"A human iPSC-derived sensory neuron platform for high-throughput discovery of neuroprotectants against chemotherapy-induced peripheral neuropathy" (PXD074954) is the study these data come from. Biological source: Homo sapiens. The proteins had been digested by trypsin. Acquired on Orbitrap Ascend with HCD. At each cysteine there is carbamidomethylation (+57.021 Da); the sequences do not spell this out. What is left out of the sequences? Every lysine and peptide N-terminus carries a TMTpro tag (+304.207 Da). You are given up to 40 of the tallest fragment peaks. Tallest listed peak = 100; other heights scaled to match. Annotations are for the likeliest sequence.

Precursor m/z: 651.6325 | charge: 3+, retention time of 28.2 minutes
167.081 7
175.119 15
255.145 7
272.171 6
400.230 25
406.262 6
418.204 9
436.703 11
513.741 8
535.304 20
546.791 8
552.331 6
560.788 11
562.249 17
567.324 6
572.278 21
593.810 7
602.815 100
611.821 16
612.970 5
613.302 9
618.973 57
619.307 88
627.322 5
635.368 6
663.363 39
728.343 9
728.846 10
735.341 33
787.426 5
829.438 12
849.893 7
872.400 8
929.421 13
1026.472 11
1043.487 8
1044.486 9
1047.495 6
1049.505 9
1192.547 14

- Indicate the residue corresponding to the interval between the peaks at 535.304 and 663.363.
  The two peaks differ by 128.059; this matches glutamine (Q), residue mass 128.059.

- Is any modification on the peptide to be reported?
  Yes: phosphorylation on S5.

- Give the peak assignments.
  175.119,y1
272.171,y2
400.230,y3
572.278,y5
735.341,y6
872.400,y7
436.703,y7²⁺
929.421,y8
1026.472,y9
513.741,y9²⁺
406.262,b1
535.304,b2
663.363,b3
255.145,y2-NH3
1192.547,y11-H3PO4
829.438,b5-H3PO4
560.788,b8-H3PO4²⁺
728.343,b11-H3PO4²⁺
635.368,a3
618.973,precursor-H3PO4³⁺
619.307,precursor-H3PO4³⁺ M+1
728.846,b11-H3PO4²⁺ M+1

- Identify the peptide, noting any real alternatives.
  TEQPS(ph)PGHYGDQPR 99%

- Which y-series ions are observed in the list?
  y1, y2, y3, y5, y6, y7, y8 and y9.

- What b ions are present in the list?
  b1, b2 and b3.

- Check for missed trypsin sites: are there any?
  Zero missed sites.

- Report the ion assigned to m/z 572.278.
  m/z 572.278 is due to y5, that is, the last 5 residues (GDQPR), charge 1+.